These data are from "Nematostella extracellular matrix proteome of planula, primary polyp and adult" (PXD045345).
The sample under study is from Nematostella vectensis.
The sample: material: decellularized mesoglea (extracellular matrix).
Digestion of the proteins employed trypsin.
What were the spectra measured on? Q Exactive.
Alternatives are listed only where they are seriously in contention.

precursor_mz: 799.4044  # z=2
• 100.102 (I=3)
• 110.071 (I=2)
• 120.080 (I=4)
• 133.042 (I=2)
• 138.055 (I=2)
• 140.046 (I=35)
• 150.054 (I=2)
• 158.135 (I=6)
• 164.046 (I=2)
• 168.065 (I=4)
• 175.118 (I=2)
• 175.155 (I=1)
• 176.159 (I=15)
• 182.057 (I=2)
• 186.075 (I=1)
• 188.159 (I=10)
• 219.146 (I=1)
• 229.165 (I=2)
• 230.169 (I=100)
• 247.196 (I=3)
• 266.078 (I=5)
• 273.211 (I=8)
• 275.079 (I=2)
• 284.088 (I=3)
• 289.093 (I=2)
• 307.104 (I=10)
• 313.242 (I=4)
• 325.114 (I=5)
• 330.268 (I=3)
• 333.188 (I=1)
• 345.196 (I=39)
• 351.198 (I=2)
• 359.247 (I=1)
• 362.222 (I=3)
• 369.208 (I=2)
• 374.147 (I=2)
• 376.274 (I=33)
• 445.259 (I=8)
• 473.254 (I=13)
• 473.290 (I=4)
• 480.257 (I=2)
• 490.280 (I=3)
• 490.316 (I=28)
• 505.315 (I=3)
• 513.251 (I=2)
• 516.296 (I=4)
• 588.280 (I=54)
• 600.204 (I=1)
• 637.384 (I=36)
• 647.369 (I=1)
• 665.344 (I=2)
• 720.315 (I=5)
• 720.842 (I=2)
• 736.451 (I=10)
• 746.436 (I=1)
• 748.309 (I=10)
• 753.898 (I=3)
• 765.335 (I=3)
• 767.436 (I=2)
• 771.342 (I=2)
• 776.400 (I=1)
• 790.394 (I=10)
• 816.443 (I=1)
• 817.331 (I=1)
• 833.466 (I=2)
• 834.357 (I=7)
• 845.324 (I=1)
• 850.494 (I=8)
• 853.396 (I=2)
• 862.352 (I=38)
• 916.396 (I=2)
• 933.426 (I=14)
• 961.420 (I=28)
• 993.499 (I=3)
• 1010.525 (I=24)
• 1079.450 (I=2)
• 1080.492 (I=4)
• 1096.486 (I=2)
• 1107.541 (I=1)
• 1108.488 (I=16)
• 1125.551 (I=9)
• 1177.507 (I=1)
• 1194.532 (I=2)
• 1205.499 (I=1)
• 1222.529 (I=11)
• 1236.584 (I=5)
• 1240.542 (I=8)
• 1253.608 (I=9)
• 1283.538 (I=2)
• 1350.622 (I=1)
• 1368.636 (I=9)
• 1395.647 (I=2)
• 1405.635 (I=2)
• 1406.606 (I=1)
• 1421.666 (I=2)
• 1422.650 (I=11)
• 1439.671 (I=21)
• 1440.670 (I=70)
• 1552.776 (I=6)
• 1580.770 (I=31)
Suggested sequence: (tmt)-DQDC(cam)NVFNK(tmt), 99%
PTMs: a TMT 6/10/11-plex tag on the N-terminus, carbamidomethylation on C4 and a TMT 6/10/11-plex tag on K9
Molecular formula: C62[13C]8H110N16[15N]2O22S
Calculated monoisotopic mass: 1596.7972 Da
Error: -1.8 ppm
Share of listed intensity explained: 61%
Cleavages seen: 8 of 8
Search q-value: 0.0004
Protein match: cathepsin X (NEMVEDRAFT_v1g117697, A7SGN5)
Taxon: Nematostella vectensis
Neutral mass: 1596.794 Da
Ion assignments:
376.27 → y1
490.32 → y2
637.38 → y3
736.45 → y4
850.49 → y5
1010.53 → y6
1125.55 → y7
1253.61 → y8
345.20 → b1
473.25 → b2
588.28 → b3
748.31 → b4
862.35 → b5
961.42 → b6
1108.49 → b7
1222.53 → b8
359.25 → y1-NH3
473.29 → y2-NH3
833.47 → y5-NH3
993.50 → y6-NH3
1107.54 → y7-H2O
1236.58 → y8-NH3
845.32 → b5-NH3
1205.50 → b8-NH3
445.26 → a2
720.32 → a4
834.36 → a5
933.43 → a6
1080.49 → a7
1194.53 → a8
790.39 → parent-H2O 2+
275.08 → C(cam)N internal
374.15 → C(cam)NV internal
120.08 → imm(F)
133.04 → imm(C(cam))
230.17 → tag ion